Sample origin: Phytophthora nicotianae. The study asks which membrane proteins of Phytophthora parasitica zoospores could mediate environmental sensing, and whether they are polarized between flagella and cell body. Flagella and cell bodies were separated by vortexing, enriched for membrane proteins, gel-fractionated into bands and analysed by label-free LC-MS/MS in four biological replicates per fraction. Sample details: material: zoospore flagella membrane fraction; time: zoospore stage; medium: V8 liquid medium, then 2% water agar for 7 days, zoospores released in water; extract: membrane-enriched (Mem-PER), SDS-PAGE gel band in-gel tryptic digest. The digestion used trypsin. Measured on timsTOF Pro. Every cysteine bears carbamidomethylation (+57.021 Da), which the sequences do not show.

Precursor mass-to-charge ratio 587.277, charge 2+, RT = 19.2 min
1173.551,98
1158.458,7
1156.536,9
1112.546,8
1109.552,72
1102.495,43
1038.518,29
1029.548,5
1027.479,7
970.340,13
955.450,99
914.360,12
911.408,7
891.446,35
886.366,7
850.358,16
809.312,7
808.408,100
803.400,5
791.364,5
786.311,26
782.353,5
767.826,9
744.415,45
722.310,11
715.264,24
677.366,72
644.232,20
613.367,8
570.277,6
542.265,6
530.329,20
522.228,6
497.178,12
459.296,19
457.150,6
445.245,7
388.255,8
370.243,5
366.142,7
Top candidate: AFM[+15.9949]MM[+15.9949]AAQIK (prob. 0.98)
Modified residues: oxidation on M3 and oxidation on M5; Intensity explained: 77%; Bonds covered: 8 of 9; Stretches of unproven order: I9-K10
Labelled peaks:
- 808.408: y7
- 955.450: y8
- 1173.551: precursor
- 677.366: y6
- 744.415: y7-CH4SO
- 1102.495: y9
- 891.446: y8-CH4SO
- 1038.518: y9-CH4SO
- 786.311: b7
- 715.264: b6
- 530.329: y5
- 644.232: b5
- 459.296: y4
- 850.358: b8-CH4SO
- 914.360: b8
- 388.255: y3
- 613.367: y6-CH4SO
- 366.142: b3
- 886.366: a8
- 791.364: y7-NH3
- 370.243: y3-H2O